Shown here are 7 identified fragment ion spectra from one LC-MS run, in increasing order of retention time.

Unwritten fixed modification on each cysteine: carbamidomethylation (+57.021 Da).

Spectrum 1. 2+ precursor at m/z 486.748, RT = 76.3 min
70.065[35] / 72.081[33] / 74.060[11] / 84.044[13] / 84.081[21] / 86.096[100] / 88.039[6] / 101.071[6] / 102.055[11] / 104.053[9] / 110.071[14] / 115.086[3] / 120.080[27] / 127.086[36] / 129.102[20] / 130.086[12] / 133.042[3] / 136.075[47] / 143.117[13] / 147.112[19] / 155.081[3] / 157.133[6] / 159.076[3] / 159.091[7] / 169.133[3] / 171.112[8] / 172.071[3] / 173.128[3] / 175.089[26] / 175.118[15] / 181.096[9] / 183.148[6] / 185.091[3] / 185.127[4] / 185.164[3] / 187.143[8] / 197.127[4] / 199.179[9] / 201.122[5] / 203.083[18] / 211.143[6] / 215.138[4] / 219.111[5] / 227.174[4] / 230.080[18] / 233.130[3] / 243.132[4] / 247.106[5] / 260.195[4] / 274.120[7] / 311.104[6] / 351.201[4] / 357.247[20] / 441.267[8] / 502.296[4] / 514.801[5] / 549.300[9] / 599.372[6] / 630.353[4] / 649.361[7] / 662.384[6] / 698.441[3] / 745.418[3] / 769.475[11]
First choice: YM[+15.9949]LPTGFK
Posterior probability: 98%
Mods: oxidation on M2 | Chemical formula: C46H69N9O12S | Calculated mass: 971.4786 Da | Matched intensity: 45%
Annotation: Imm-P 70.07 | Imm-T 74.06 | Imm-K-NH3 84.08 | Imm-L/I 86.10 | Imm-M 104.05 | Imm-F 120.08 | y1-H2O 129.10 | y1-NH3 130.09 | Imm-Y 136.08 | y1 147.11 | b2-CH4SO 247.11 | b2 311.10 | y3 351.20 | y5 549.30 | y6 662.38 | y7-CH4SO 745.42
Apparently also in the isolation window: AMAVLEPLK (2+, m/z 486.28): b2 203.08 | y2 260.20 | b3 274.12 | y3 357.25 | y5 599.37 | y6 698.44 | y7 769.48

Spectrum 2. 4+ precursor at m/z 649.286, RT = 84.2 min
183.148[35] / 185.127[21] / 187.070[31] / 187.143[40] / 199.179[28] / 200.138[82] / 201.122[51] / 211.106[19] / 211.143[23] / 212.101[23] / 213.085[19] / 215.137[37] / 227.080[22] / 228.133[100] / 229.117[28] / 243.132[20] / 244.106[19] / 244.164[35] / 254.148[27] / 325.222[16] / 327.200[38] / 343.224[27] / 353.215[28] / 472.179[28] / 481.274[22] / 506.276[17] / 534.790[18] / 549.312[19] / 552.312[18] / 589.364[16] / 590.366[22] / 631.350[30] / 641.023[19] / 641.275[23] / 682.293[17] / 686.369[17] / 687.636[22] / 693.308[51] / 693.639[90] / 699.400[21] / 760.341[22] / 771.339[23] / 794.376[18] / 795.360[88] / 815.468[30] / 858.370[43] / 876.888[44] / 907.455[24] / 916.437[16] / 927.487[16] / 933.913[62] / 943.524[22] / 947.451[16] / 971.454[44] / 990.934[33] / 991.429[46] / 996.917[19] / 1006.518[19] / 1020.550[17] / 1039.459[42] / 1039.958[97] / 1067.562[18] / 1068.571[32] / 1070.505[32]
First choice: WGSGEPNNYGGQREDCTHINFR
Posterior probability: 90%
Mods: only the fixed ones | Chemical formula: C109H156N36O37S | Calculated mass: 2593.1153 Da | Matched intensity: 31%
Annotation: b2 244.11 | y4 549.31 | y5 686.37 | y17+++ 693.31 | y17+++ 13C 693.64 | y13++ 795.36 | y14++ 876.89 | y15++ 933.91 | y7 947.45 | y16++ 990.93 | y16++ 13C 991.43 | y17++ 1039.46 | y17++ 13C 1039.96

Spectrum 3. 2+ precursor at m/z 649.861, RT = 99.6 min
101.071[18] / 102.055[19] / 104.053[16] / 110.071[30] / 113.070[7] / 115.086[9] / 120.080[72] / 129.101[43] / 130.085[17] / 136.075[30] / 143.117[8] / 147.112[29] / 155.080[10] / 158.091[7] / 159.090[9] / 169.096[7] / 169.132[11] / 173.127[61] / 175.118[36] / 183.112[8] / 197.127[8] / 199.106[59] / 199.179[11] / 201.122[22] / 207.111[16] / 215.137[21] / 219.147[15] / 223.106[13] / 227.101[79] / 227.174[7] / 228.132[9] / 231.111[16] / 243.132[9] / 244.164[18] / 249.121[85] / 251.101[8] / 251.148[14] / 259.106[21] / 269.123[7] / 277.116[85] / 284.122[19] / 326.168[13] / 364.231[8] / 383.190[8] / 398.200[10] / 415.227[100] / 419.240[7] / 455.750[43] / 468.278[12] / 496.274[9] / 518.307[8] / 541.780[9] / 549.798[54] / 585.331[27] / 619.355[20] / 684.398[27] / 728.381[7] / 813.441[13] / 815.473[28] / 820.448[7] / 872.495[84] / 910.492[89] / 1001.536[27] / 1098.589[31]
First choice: SLPEGPVTVMIR
Posterior probability: 99%
Mods: none | Chemical formula: C57H99N15O17S | Calculated mass: 1297.7064 Da | Matched intensity: 28%
Annotation: Imm-E 102.06 | Imm-M 104.05 | y1-NH3 158.09 | a2 173.13 | y1 175.12 | b2-H2O 183.11 | b2 201.12 | internal PEG 284.12 | internal EGPV 383.19 | y3 419.24 | y4 518.31 | y10++ 549.80 | y5 619.36 | y7 815.47 | y8 872.50 | y9 1001.54 | y10 1098.59

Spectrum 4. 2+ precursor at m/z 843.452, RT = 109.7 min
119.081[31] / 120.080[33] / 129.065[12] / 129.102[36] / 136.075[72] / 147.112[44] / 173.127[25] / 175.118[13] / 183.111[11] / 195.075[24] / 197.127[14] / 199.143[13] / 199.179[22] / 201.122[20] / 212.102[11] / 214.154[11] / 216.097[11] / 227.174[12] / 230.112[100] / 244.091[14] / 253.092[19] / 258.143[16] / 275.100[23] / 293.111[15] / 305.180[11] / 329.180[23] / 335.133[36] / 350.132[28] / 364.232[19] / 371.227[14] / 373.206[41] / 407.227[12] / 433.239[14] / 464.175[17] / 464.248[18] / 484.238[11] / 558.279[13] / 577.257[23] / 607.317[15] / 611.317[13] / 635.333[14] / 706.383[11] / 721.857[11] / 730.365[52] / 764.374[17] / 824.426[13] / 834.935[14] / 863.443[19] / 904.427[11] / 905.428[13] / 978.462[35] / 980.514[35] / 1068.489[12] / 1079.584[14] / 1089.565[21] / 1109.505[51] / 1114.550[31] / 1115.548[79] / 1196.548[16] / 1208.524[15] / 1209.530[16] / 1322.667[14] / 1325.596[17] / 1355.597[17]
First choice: LLHDQVGVVNFGPYK
Posterior probability: 99%
Mods: none | Chemical formula: C79H120N20O21 | Calculated mass: 1684.8937 Da | Matched intensity: 31%
Annotation: Imm-F 120.08 | y1-H2O 129.10 | Imm-Y 136.08 | y1 147.11 | a2 199.18 | b2 227.17 | b3 364.23 | y3 407.23 | y4 464.25 | b5 607.32 | y5 611.32 | b6 706.38 | y13-NH3++ 721.86 | y13++ 730.37 | y7 824.43 | parent-NH3++ 834.94 | y9 980.51 | y10 1079.58 | y12 1322.67

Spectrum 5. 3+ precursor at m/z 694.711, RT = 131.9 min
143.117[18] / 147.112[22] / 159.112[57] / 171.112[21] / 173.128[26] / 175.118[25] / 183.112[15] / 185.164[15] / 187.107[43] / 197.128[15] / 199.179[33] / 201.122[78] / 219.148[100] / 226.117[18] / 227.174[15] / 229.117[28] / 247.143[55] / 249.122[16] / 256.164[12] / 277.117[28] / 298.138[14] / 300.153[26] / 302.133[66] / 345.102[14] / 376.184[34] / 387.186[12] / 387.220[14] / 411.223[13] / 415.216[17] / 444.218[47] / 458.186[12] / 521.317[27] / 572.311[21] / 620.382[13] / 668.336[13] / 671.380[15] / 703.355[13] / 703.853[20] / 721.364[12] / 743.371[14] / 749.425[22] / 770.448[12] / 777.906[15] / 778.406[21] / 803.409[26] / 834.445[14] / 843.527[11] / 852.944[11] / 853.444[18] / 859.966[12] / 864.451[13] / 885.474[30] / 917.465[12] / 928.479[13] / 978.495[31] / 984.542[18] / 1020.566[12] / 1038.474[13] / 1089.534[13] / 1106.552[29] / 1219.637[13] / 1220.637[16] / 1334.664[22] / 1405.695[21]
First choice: SVDIILDNDLVDVVKPGDR
Posterior probability: 90%
Mods: none | Chemical formula: C90H152N24O32 | Calculated mass: 2081.1004 Da | Matched intensity: 32%
Annotation: a2 159.11 | y1 175.12 | b2 187.11 | b3 302.13 | internal DND 345.10 | a4 387.22 | b4 415.22 | y4 444.22 | internal LDND 458.19 | y5 572.31 | y6 671.38 | y13++ 721.36 | y7 770.45 | y14++ 777.91 | y14++ 13C 778.41 | y15++ 834.45 | b16-NH3++ 859.97 | y8 885.47 | y9 984.54

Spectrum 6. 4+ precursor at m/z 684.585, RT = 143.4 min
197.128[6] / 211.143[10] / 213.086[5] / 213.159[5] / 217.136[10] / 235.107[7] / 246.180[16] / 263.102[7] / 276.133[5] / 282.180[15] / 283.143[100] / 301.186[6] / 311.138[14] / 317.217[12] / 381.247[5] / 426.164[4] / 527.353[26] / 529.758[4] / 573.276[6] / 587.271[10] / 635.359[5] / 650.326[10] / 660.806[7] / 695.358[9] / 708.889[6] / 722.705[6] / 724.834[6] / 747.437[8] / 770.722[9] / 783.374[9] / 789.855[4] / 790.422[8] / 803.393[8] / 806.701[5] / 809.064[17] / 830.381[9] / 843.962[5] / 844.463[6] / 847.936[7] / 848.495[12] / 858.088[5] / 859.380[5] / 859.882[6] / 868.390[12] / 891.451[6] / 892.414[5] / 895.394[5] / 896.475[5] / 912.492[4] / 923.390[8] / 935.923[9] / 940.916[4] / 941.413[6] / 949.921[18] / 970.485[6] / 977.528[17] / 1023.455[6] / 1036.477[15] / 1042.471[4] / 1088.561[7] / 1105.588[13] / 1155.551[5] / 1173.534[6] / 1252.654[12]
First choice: YFDGSGGNNHALLHFQETGYPLAVK
Posterior probability: 99%
Mods: none | Chemical formula: C125H179N33O37 | Calculated mass: 2734.3140 Da | Matched intensity: 56%
Annotation: internal PL 211.14 | internal FD-CO 235.11 | y2 246.18 | internal FD 263.10 | internal FQ 276.13 | internal PLA 282.18 | a2 283.14 | b2 311.14 | y3 317.22 | internal PLAV 381.25 | b3 426.16 | y5 527.35 | y12++ 695.36 | y20+++ 722.71 | y7 747.44 | y22+++ 770.72 | y23+++ 809.06 | y15++ 843.96 | y15++ 13C 844.46 | y24+++ 858.09 | y16++ 912.49 | y9 977.53 | b19++ 1023.46 | y10-NH3 1088.56 | y10 1105.59 | y11 1252.65

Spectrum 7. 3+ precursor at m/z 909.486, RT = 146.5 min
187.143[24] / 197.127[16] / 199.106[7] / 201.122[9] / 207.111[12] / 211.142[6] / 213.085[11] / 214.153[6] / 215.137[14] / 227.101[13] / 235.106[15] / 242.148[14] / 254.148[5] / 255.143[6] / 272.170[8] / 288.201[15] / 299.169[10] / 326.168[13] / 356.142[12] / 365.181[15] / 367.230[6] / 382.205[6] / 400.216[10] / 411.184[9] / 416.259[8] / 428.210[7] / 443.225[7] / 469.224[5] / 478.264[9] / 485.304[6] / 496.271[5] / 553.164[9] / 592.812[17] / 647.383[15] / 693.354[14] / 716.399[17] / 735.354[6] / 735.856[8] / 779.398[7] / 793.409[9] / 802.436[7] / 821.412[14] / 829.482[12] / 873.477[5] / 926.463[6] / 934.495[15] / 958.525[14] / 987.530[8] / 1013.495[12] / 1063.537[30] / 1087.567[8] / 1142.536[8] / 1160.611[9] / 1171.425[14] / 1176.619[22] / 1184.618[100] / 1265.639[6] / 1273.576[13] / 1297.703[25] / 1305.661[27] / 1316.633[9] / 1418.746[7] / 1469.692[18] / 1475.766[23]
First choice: QLFALSAAAEEQGILPEELSNVIQR
Posterior probability: 90%
Mods: none | Chemical formula: C120H196N32O40 | Calculated mass: 2725.4287 Da | Matched intensity: 35%
Annotation: a2 214.15 | b2 242.15 | internal QGI 299.17 | internal PEE 356.14 | y3 416.26 | internal EQGI 428.21 | b4-NH3 443.23 | internal LPEE 469.22 | y10++ 592.81 | y6 716.40 | b8 802.44 | y7 829.48 | b9 873.48 | y8 958.53 | y9 1087.57 | y22-H2O++ 1160.61 | y10 1184.62 | y11 1297.70 | b13 1316.63

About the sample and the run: Taxon: Sparus aurata. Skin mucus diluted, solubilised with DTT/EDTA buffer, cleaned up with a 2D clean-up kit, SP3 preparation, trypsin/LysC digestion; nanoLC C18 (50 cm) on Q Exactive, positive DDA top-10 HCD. Sample conditions: material: skin mucus; treatment: repeated net-handling. Peptides were generated by digestion with trypsin. Data were collected on Q Exactive.